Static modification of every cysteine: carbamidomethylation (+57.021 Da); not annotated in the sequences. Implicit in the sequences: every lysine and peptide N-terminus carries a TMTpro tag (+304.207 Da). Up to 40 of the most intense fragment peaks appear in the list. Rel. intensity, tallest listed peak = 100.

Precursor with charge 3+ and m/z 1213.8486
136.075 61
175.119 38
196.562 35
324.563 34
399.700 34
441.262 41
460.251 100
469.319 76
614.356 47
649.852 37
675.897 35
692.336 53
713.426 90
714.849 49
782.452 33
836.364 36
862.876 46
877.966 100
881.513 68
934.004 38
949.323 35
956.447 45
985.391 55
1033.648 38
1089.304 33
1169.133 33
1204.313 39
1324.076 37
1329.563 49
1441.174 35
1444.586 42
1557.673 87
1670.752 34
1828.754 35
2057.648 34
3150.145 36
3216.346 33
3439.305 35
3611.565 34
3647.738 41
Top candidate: THAVS[+79.9663]VSETDDY[+79.9663]AEIIDEEDTYTMPSTR [highly likely]
Mods: phosphorylation on S5 and phosphorylation on Y12; Calculated monoisotopic mass: 3638.5221 Da; Explained intensity: 50%; Bonds covered: 10 of 27; Organism: Homo sapiens
Peak annotations: y4+ = 460.251 | b4+ = 713.426 | y13+ = 1557.673 | b6-H3PO4+ = 881.513 | Y immonium = 136.075 | b14++ = 985.391 | y6+ = 692.336 | b11-H3PO4++ = 714.849 | y11+ = 1329.563 | b3+ = 614.356 | y8+ = 956.447 | y12+ = 1444.586 | b6-H3PO4++ = 441.262 | y1+ = 175.119 | b12-H3PO4++ = 836.364 | y14+ = 1670.752 | b5-H3PO4+ = 782.452

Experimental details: This sample is of Homo sapiens origin. Sample conditions: strain: SU.86.86; material: pancreatic cancer cells. The proteins had been digested by trypsin. Acquisition details: instrument Orbitrap Exploris 480, fragmentation HCD.